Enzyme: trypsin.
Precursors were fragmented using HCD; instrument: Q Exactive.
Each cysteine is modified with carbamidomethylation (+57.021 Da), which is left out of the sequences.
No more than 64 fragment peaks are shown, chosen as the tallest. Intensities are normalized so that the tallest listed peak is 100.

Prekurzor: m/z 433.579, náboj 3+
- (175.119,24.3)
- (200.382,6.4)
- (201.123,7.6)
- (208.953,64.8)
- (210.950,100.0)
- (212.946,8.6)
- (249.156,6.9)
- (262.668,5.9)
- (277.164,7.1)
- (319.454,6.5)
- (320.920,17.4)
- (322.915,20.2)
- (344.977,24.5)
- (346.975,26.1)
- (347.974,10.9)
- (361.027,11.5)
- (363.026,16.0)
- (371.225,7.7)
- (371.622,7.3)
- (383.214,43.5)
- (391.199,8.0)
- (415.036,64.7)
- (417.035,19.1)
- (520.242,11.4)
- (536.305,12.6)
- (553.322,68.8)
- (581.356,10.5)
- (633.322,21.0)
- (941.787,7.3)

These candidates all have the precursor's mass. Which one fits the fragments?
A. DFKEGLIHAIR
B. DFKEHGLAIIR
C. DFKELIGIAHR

Which one? C, DFKELIGIAHR.

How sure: 0.99
Annotated peaks: y5+ at 553.322, y3+ at 383.214, y1+ at 175.119, b5+ at 633.322, b4+ at 520.242, b3+ at 391.199, y5++ at 277.164